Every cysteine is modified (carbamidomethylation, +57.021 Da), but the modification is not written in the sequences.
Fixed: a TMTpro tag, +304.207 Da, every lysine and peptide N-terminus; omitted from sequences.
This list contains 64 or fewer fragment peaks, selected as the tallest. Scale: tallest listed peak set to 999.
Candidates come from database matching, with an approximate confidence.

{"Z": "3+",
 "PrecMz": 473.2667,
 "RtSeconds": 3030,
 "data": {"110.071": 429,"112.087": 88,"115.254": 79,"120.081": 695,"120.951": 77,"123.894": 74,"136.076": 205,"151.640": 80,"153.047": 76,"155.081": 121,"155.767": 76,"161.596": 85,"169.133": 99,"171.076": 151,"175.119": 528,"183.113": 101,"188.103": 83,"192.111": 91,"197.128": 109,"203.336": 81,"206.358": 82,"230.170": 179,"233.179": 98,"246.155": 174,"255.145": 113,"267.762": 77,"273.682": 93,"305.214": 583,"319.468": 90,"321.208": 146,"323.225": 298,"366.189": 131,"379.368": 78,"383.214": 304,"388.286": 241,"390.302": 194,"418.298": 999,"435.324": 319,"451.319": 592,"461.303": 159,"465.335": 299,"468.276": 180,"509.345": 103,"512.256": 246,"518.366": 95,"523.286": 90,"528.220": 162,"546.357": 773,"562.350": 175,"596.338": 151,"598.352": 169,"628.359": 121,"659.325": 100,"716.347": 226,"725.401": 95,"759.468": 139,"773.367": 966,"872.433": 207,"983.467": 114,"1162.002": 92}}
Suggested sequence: LQVGGFEHAR
Reliability: secure, 99%
Modifications: only the fixed ones | Precursor error: -1.1 ppm | Bond coverage: 9 of 9 | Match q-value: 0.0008 | Precursor neutral mass: 1416.778 Da | Residues whose order the peaks leave open: none
Peak labels:
m/z 110.07: imm H
m/z 112.09: imm R-NH3
m/z 120.08: imm F
m/z 175.12: y1
m/z 192.11: y3 2+
m/z 246.16: y2
m/z 305.21: cleaved tag
m/z 366.19: y3-NH3
m/z 383.21: y3
m/z 390.30: a1
m/z 418.30: b1
m/z 512.26: y4
m/z 518.37: a2
m/z 546.36: b2
m/z 659.33: y5
m/z 716.35: y6
m/z 759.47: b5
m/z 773.37: y7
m/z 872.43: y8
m/z 983.47: y9-NH3

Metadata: The sample was sourced from Homo sapiens. The protease here was trypsin. Fragmentation was carried out by HCD, with Orbitrap Exploris 480 as the instrument.